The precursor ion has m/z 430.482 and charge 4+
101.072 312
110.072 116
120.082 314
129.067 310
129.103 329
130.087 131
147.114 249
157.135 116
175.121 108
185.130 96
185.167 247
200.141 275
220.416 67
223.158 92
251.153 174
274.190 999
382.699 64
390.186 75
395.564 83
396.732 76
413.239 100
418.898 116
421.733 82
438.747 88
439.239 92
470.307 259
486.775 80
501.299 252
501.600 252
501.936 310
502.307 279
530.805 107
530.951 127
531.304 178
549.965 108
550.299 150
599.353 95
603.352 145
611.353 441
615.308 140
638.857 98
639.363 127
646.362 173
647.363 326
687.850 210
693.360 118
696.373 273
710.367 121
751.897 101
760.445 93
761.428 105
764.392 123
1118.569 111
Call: AGAQDAHEAIRPIDVR [high]
PTMs: none
Monoisotopic mass: 1717.8860 Da
Source protein: DNA topoisomerase 1 (topA, A0A4V0YRD0)
Location: 339-354
Precursor neutral mass: 1717.899 Da
Peak labels: y1 175.12, y2 274.19, y4 502.31, y5 599.35, y10 2+ 603.35, y11 2+ 638.86, y12 2+ 696.37, y14 3+ 530.95, y15 3+ 549.97, b2 129.07, y12-NH3 2+ 687.85, y13-NH3 2+ 751.90, b15-NH3 2+ 764.39, a2 101.07, imm(H) 110.07, y15 3+ isotope 550.30, y11 2+ isotope 639.36

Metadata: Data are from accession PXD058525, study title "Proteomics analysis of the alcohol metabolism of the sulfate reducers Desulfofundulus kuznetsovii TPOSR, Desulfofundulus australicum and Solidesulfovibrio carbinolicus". Recorded for this sample: material: cells; genotype: wild type; treatment: electron donor: ethanol; dose: 20 mM; medium: sulfate basal medium with cobalt and vitamin B12; time: mid-exponential phase. The proteins had been digested by trypsin. Instrument: Orbitrap Exploris 480; fragmentation: HCD.